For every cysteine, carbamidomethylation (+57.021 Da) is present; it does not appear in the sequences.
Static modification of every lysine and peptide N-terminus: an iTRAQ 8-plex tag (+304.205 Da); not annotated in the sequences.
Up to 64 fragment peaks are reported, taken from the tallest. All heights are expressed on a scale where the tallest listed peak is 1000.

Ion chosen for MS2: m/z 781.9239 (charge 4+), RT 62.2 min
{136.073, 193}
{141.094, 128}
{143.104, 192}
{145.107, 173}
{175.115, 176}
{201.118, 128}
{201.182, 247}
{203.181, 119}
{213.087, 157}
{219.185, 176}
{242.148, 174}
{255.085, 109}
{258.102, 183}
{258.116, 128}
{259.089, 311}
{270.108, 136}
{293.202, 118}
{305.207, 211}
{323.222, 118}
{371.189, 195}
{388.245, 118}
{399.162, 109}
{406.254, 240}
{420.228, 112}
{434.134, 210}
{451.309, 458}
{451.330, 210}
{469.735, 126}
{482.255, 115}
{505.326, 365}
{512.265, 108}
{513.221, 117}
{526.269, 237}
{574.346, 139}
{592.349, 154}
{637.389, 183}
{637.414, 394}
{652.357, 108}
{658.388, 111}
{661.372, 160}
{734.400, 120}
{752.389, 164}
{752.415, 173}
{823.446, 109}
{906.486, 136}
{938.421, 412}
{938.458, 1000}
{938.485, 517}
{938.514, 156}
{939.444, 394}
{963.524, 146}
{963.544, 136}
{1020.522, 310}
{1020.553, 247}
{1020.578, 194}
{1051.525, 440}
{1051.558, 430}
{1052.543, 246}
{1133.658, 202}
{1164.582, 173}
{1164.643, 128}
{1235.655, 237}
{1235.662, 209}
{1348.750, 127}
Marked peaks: 451.309 (y(1) +K), 637.389 (y(2) +W), 752.415 (y(3) +D), 906.486 (y(5) +GP), 963.524 (y(6) +G), 482.255 (y(6)++), 1020.553 (y(7) +G), 406.254 (b(1) +T), 505.326 (b(2) +V), 592.349 (b(3) +S), 752.389 (b(4) +C), 938.458 (b(6) +AD), 1051.525 (b(7) +I), 1164.643 (b(8) +L), 1235.662 (b(9) +A), 1348.750 (b(10) +L), 734.400 (y(3)-H2O), 574.346 (b(3)-H2O), 242.148 (ALG internal), 270.108 (GPD internal), 371.189 (LGAE internal), 399.162 (PDW internal), 434.134 (SCAD internal)
Ranked matches:
#1 TVSCADILALGAEISSVLGGGPDWK (prob. 99%)
Chemical formula: C124[13C]14H226N34[15N]2O43S | Theoretical neutral mass: 3123.6736 Da | Species: Arachis hypogaea | Precursor neutral mass: 3123.666 Da | Termini: one end was not made by the enzyme

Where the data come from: The sample comes from Arachis hypogaea. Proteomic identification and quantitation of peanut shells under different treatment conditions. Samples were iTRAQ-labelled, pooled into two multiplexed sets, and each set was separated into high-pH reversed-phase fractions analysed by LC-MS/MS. The sample: run type: fraction series; material: shell; extract: high-pH reversed-phase peptide fraction; itraq channels: mixed treatment conditions. Proteins were cut into peptides with trypsin. Measurements were performed with TripleTOF 5600 as the instrument.